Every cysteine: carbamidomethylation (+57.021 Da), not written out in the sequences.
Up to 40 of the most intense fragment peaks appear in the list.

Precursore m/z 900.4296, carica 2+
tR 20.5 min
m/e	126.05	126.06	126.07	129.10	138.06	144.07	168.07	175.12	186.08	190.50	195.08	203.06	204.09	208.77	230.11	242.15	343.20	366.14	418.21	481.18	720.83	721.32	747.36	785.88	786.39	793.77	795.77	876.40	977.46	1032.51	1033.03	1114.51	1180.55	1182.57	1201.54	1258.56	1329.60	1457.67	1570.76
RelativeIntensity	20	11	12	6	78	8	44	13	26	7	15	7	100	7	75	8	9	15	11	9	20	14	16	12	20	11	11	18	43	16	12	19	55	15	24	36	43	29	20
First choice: TQIQAGSHTETVEQDR
How sure: 0.99
Formula: C72H118N24O30 | Matched intensity: 46% | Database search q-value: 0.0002 | Organism: Homo sapiens | Residues whose order the peaks leave open: T1-Q2, T11-E13, Q14-D15
Labelled peaks: 175.12 y1, 230.11 b2, 242.15 internal QI, 343.20 b3, 418.21 y3, 720.83 y13-NH3++, 747.36 y6, 785.88 y14++, 786.39 y14++ iso1, 876.40 y7, 977.46 y8, 1114.51 y9, 1201.54 y10, 1258.56 y11, 1329.60 y12, 1457.67 y13, 1570.76 y14

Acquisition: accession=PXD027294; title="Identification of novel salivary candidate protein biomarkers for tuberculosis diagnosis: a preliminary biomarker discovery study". Species sampled: Homo sapiens. Salivary proteins methanol/chloroform precipitated, FASP trypsin digestion, C18 desalting; nanoLC C18 (60 min 6-40% acetonitrile gradient) on Q Exactive Orbitrap, top-10 data-dependent acquisition, positive mode. Recorded for this sample: material: saliva. Protease: trypsin. The fragmentation method was HCD, and the measurements were made on Q Exactive.